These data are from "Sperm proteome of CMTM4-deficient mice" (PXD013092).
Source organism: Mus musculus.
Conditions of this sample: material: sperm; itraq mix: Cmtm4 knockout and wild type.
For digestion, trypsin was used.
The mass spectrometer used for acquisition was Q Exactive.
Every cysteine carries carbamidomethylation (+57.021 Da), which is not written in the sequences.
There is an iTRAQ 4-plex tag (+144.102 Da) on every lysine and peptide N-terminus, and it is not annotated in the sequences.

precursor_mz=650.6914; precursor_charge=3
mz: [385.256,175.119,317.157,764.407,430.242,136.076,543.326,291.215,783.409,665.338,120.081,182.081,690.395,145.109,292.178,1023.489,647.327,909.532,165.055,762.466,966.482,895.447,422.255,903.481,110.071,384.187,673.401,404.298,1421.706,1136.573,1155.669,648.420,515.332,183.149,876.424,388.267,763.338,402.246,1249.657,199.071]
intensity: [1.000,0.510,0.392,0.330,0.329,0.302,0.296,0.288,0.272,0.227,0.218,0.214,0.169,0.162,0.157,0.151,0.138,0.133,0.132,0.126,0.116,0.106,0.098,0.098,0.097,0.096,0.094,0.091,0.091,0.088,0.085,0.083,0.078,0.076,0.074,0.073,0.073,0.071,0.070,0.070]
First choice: GDLLFLTNFREDPIR (0.90)
Theoretical neutral mass: 1949.0492 Da
Error: +1.6 ppm
Backbone bonds with an ion: 6 of 14
From protein: Signal peptidase complex catalytic subunit SEC11C (Sec11c, Q9D8V7)
Position in protein: 76-90
Order taken from the database: G1-D2, L6-D12, P13-I14
Fragment assignments:
* 120.081 = F immonium
* 145.109 = intact tag
* 175.119 = y1
* 317.157 = b2
* 385.256 = y3
* 402.246 = a3
* 430.242 = b3
* 515.332 = a4
* 543.326 = b4
* 690.395 = b5
* 783.409 = b12^2